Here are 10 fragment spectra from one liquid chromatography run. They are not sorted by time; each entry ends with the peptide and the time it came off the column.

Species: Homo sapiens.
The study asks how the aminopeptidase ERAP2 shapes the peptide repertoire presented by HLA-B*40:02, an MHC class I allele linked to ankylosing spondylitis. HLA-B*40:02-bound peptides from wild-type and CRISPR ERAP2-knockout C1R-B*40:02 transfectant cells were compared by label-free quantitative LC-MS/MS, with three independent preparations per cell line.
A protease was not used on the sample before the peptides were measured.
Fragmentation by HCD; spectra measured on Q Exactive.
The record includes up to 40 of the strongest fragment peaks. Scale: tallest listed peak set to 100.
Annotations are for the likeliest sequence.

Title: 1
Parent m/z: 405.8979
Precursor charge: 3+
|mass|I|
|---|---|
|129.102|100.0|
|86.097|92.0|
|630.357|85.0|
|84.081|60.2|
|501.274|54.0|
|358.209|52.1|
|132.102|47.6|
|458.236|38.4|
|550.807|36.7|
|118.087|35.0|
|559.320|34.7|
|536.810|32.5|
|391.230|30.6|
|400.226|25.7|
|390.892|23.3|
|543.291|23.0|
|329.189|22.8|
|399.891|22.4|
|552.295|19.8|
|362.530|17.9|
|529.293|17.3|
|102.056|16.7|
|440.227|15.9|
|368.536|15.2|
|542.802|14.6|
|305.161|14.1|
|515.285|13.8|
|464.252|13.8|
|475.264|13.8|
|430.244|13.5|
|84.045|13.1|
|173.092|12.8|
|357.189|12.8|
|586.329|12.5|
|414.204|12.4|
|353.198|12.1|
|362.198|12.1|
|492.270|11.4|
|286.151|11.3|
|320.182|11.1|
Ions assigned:
y1 +L	132.10
y5	559.32
y6 +A	630.36
b2 +RE	286.15
b3 +A	357.19
b4 +T	458.24
b5 +K	586.33
b6++ +A	329.19
b10++	542.80
b4-H2O	440.23
b6-H2O++	320.18
a4	430.24
p-H2O+++	399.89
p-NH3+++	400.23
immonium E-H2O	84.05
immonium K-NH3	84.08
immonium L/I	86.10
immonium E	102.06
Ranking:
1) REATKAAREAL, firm
tR = 22.1 min

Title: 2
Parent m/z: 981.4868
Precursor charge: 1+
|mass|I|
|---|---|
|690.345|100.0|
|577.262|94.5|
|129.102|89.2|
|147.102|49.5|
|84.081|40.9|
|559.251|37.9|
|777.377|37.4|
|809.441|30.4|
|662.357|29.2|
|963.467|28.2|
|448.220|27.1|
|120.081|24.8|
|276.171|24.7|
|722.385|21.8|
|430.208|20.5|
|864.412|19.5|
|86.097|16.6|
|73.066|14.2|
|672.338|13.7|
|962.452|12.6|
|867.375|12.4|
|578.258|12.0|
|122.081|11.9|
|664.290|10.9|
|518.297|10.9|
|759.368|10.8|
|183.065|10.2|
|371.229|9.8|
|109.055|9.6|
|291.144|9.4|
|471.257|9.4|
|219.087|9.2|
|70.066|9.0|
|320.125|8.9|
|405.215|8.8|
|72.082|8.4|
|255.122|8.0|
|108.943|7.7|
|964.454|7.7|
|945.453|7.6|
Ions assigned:
y7	809.44
b3 +GDF	320.13
b4 +K	448.22
b5 +E	577.26
b6 +I	690.35
b7 +S	777.38
b8 +S	864.41
b4-H2O	430.21
b5-H2O	559.25
b6-H2O	672.34
b7-H2O	759.37
p-NH3	964.45
int. FK	276.17
int. KEI	371.23
int. FKE	405.22
int. FKEI	518.30
immonium V	72.08
immonium K-NH3	84.08
immonium L/I	86.10
immonium F	120.08
Ranking:
1) GDFKEISSV, firm
tR = 54.3 min

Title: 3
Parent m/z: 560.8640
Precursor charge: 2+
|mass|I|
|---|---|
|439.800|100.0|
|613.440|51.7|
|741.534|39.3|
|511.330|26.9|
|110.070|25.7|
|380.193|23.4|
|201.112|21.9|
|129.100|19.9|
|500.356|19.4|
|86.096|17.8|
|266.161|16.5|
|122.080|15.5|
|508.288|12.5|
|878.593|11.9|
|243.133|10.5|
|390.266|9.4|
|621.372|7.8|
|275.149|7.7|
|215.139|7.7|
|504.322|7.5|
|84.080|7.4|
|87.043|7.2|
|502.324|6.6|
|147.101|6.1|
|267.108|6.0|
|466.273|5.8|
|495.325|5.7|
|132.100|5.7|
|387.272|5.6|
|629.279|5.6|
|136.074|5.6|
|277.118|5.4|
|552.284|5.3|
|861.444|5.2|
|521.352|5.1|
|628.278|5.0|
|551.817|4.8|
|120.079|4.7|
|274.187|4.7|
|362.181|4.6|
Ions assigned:
y2 +RV	274.19
y3 +I	387.27
y4 +I	500.36
y5 +I	613.44
y6 +K	741.53
y7 +H	878.59
y7++	439.80
y8++ +E	504.32
b2 +LE	243.13
b3 +H	380.19
b4 +K	508.29
b5 +I	621.37
b8++ +IIR	502.32
b3-H2O	362.18
a2	215.14
int. HK	266.16
int. EH	267.11
immonium K-NH3	84.08
immonium L/I	86.10
immonium H	110.07
Ranking:
1) LEHKIIIRV, firm
tR = 49.0 min

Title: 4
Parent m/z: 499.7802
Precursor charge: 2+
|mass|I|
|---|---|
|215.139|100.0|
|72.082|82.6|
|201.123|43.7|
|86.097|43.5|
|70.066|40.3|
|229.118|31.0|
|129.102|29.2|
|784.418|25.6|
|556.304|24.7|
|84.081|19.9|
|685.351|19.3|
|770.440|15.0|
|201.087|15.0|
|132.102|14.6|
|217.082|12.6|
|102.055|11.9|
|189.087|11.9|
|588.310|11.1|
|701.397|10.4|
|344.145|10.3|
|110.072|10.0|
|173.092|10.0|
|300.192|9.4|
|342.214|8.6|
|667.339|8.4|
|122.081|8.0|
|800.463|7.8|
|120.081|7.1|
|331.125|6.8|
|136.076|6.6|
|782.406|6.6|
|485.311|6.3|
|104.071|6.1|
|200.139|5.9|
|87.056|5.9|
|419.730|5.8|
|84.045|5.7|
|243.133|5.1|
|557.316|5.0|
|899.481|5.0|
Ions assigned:
y2 +PV	215.14
y7	770.44
y8 +E	899.48
b2 +VE	229.12
b3 +D	344.15
b6 +VKN	685.35
b7 +V	784.42
b6-H2O	667.34
a2	201.12
int. VKN	342.21
immonium P	70.07
immonium V	72.08
immonium E-H2O	84.05
immonium K-NH3	84.08
immonium N	87.06
immonium E	102.06
Ranking:
1) VEDVKNVPV, firm
tR = 44.6 min

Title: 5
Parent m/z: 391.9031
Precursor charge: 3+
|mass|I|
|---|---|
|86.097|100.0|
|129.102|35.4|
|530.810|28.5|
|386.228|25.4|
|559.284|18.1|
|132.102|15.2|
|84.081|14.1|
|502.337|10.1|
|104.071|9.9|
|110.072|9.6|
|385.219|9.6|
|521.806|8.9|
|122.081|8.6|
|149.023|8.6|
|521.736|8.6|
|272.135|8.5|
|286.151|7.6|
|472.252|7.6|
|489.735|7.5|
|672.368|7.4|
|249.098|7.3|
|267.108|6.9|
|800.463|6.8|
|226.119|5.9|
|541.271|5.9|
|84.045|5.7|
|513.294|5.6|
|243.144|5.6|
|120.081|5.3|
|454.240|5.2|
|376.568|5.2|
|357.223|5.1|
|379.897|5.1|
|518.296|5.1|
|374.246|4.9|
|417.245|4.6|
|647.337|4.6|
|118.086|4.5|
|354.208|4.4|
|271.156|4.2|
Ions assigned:
y1 +L	132.10
y4 +KNK	502.34
b2 +RE	286.15
b3 +V	385.22
b4 +S	472.25
b5 +S	559.28
b6 +L	672.37
b7 +K	800.46
b9++ +NK	521.81
b4-H2O	454.24
b5-H2O	541.27
b9-NH3++	513.29
a3	357.22
p-NH3+++	386.23
int. KN	243.14
immonium E-H2O	84.05
immonium K-NH3	84.08
immonium L/I	86.10
Ranking:
1) REVSSLKNKL, firm
tR = 30.7 min

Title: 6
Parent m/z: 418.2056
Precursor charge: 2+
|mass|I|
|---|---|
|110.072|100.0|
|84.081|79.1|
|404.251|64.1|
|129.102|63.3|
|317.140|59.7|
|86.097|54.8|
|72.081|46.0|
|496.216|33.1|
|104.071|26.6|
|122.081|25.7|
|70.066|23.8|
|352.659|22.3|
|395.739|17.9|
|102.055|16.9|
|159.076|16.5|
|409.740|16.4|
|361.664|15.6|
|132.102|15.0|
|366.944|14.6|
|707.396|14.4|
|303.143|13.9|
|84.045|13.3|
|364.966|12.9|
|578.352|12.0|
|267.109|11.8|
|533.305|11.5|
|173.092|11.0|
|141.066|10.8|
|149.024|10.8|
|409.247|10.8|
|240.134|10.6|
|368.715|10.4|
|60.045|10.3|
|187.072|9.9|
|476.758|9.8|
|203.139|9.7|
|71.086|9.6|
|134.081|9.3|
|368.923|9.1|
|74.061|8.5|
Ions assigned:
y1 +I	132.10
y2 +A	203.14
b2 +HE	267.11
b5 +SAA	496.22
b6++ +H	317.14
b7++ +A	352.66
immonium S	60.05
immonium E-H2O	84.05
immonium L/I	86.10
immonium E	102.06
immonium H	110.07
Ranking:
1) HESAAHAI, good
tR = 17.5 min

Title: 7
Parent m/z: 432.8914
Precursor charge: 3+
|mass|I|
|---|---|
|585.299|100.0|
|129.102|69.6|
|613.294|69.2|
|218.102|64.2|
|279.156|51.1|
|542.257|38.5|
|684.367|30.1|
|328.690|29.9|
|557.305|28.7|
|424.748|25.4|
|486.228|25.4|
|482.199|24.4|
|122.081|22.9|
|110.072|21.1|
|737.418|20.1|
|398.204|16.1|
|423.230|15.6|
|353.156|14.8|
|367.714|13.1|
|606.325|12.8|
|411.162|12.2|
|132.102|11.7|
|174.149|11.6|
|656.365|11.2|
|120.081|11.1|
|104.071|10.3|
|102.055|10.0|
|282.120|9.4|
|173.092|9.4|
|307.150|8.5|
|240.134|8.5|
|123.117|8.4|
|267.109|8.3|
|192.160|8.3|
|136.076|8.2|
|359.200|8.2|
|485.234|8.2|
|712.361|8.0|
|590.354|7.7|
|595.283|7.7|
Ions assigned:
y1 +L	132.10
y3 +HE	398.20
y4 +S	485.23
y5 +G	542.26
y6 +A	613.29
y6++	307.15
y7 +V	712.36
b4	486.23
b5 +V	585.30
b6 +V	684.37
y6-H2O	595.28
a2	173.09
a5	557.31
int. HE	267.11
int. GSH	282.12
int. AGSH	353.16
int. GSHE	411.16
immonium E	102.06
immonium H	110.07
Ranking:
1) AEREVVAGSHEL, firm
tR = 38.2 min

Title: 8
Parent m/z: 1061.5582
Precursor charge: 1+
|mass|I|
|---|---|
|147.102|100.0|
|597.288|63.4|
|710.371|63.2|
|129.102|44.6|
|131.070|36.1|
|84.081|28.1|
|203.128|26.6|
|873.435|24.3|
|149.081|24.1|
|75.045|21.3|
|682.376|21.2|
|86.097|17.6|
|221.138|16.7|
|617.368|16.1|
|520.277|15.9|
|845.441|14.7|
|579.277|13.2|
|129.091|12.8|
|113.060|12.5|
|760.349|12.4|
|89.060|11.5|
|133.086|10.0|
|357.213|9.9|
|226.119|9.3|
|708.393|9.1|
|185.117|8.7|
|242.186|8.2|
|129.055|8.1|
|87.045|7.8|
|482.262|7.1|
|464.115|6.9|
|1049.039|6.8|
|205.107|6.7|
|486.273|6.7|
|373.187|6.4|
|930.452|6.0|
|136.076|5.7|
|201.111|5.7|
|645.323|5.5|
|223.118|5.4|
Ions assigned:
y6	708.39
b4	482.26
b5 +D	597.29
b6 +I	710.37
b7 +Y	873.44
b8 +G	930.45
b5-H2O	579.28
a6	682.38
a7	845.44
int. IKD	357.21
int. KDIY	520.28
immonium K-NH3	84.08
immonium L/I	86.10
immonium Y	136.08
Ranking:
1) [Gln->pyro-Glu]-QEIKDIYGL, good
tR = 89.6 min

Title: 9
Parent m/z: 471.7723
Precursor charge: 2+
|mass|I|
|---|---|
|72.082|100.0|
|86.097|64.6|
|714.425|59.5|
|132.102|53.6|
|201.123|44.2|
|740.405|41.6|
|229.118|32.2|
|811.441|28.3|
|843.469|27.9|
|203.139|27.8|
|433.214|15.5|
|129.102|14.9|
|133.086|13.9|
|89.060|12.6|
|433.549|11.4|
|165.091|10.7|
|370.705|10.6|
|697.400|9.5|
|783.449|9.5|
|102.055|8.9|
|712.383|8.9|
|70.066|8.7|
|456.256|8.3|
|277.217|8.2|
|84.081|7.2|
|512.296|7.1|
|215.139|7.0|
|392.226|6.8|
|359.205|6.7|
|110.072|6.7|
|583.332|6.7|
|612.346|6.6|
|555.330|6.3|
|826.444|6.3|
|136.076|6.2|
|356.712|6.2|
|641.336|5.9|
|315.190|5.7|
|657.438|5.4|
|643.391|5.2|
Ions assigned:
y1 +L	132.10
y2 +A	203.14
y6	643.39
y7 +A	714.43
y8 +E	843.47
b2 +VE	229.12
b4 +AR	456.26
b5 +V	555.33
b6 +G	612.35
b7 +Q	740.41
b7++	370.71
b8 +A	811.44
y7-NH3	697.40
y8-NH3	826.44
a2	201.12
a8	783.45
immonium V	72.08
immonium L/I	86.10
immonium E	102.06
Ranking:
1) VEARVGQAL, firm
tR = 41.5 min

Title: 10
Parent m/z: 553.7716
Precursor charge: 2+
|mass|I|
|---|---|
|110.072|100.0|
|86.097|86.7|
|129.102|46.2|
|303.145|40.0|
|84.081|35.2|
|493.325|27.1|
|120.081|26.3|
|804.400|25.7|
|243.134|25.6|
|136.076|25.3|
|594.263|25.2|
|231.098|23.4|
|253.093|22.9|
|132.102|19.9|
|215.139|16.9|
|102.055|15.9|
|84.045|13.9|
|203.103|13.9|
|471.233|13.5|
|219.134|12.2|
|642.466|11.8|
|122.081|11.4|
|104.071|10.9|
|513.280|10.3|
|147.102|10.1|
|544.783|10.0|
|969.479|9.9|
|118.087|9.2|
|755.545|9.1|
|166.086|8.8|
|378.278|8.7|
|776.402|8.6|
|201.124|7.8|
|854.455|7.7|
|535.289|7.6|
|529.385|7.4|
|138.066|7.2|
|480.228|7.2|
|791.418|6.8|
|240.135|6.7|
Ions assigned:
y1 +F	166.09
y2 +H	303.15
y4 +PL	513.28
y7 +VQN	854.46
y8 +D	969.48
b2 +HD	253.09
b5 +VQN	594.26
b7 +PL	804.40
b8++ +H	471.23
a7	776.40
immonium Q-NH3	84.05
immonium L/I	86.10
immonium H	110.07
immonium F	120.08
Ranking:
1) HDVQNPLHF, firm
tR = 58.5 min